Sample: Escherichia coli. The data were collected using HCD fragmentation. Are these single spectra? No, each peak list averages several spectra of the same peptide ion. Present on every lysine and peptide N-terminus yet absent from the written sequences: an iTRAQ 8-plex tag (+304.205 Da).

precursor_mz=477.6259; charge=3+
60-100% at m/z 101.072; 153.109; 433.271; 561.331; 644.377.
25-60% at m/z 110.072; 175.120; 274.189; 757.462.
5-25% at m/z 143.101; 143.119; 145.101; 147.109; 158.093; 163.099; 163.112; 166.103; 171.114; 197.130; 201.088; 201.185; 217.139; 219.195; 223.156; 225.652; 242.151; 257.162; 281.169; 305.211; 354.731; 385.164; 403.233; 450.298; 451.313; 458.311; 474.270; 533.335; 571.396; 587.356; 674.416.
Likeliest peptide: QQIIGLAEVR
Conf.: confident, 99%
Mods: only the fixed ones | Calculated monoisotopic mass: 1429.8560 Da | Explained intensity: 64% | Backbone bonds with an ion: 9 of 9 | Protein match: Translation initiation factor IF-2 (infB, P0A705) | Protein positions: 792-801 | Residues the ladder does not order: none
Assigned peaks:
y1 +R 175.120
y2 +V 274.189
y3 +E 403.233
y4 +A 474.270
y5 +L 587.356
y6 +G 644.377
y7 +I 757.462
b1 +Q 433.271
b2 +Q 561.331
b3 +I 674.416
y1-NH3 158.093
y2-NH3 257.162
a2 533.335
int IG-CO 143.119
int IG 171.114
int AE 201.088
int QI 242.151
Imm-Q 101.072
cleaved tag 305.211